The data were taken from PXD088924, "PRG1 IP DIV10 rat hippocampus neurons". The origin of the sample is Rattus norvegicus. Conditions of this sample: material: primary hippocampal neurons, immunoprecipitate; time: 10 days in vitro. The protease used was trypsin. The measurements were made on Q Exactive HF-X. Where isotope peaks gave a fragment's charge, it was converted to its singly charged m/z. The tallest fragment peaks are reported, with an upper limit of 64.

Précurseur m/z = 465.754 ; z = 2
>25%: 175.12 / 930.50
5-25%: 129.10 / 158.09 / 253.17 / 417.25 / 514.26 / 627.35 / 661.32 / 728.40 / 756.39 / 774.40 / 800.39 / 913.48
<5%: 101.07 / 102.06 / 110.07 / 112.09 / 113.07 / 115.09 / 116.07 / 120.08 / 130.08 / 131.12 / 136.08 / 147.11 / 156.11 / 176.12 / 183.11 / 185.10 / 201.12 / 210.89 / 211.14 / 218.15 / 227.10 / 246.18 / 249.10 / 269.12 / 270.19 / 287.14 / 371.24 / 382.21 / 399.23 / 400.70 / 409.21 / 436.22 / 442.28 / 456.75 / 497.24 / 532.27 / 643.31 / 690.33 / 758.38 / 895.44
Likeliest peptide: LREDLER, 0.90
Modifications: none
Elemental formula: C38H67N13O14
Monoisotopic mass: 929.4930 Da
Cleavages seen: 6 of 6
Precursor neutral mass: 929.493 Da
Order not fixed by the main ion series: none
Annotated peaks:
y1	175.12
y3	417.25
y4	532.27
y5	661.32
y6²⁺	409.21
b2	270.19
b3	399.23
b4	514.26
b5	627.35
b6	756.39
y1-NH3	158.09
y2-NH3	287.14
y5-H2O	643.31
y6-NH3	800.39
y6-NH3²⁺	400.70
b2-NH3	253.17
b3-NH3	382.21
b4-NH3	497.24
a3	371.24
a6	728.40
parent-H2O²⁺	456.75
parent	930.50
E immonium	102.06
R-NH3 immonium	112.09